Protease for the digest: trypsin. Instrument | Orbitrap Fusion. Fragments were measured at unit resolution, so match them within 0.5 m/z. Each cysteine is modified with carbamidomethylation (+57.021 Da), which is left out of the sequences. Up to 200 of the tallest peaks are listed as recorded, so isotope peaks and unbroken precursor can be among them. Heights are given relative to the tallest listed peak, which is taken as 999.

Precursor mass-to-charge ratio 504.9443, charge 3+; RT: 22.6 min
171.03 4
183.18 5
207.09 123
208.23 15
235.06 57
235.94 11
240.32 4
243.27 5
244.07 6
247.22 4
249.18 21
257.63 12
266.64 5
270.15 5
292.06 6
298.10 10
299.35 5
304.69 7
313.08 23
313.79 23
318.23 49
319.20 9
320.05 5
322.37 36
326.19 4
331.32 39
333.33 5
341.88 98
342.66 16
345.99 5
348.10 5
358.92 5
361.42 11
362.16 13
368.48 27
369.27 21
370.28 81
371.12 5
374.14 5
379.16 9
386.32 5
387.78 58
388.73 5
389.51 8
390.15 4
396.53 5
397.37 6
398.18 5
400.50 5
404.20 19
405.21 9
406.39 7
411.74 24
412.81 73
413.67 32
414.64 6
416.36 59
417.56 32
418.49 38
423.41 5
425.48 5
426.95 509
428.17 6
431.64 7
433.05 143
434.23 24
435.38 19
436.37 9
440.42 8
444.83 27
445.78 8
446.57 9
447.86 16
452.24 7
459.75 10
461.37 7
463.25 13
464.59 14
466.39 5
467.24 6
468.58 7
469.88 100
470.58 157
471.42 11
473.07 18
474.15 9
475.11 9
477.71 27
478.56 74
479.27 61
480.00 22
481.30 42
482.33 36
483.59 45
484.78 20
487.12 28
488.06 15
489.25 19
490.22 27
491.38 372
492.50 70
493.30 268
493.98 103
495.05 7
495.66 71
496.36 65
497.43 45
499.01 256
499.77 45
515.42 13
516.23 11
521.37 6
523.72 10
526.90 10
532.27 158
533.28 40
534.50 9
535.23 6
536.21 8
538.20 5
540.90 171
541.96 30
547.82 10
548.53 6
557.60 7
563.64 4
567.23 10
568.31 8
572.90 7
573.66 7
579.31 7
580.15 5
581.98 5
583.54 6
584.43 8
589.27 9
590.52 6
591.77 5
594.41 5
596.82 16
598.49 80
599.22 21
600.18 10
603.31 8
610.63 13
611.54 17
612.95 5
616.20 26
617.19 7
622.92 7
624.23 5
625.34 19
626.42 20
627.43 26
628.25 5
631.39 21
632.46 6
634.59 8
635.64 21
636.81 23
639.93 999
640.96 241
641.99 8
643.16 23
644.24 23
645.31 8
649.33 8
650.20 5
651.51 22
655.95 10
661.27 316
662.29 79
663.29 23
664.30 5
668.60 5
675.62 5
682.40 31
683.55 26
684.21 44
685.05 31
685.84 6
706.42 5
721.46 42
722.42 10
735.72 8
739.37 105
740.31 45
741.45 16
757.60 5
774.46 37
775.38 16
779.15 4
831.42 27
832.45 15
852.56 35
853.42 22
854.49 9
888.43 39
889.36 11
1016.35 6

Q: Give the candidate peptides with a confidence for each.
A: RLVQQGGIEVDGNK 0.99

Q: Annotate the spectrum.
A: 318.23 y_3, 433.05 y_4, 532.27 y_5, 661.27 y_6, 774.46 y_7, 387.78 y_7^2+, 831.42 y_8, 888.43 y_9, 444.83 y_9^2+, 682.40 b_6, 341.88 b_6^2+, 739.37 b_7, 370.28 b_7^2+, 852.56 b_8, 426.95 b_8^2+, 491.38 b_9^2+, 540.90 b_10^2+, 598.49 b_11^2+, 479.27 b_4-H2O, 499.01 precursor-H2O^3+, 434.23 y_4 isotope, 533.28 y_5 isotope, 662.29 y_6 isotope, 740.31 b_7 isotope, 775.38 y_7 isotope, 832.45 y_8 isotope, 853.42 b_8 isotope, 889.36 y_9 isotope

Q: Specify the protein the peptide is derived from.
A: Tyrosine--tRNA ligase (tyrS, A0ABT5USK4), residues 362 to 375.

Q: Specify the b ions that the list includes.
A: b6, b7, b8, b9, b10 and b11.

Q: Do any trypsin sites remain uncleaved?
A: 1, C-terminal to R1.

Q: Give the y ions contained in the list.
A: y3, y4, y5, y6, y7, y8 and y9.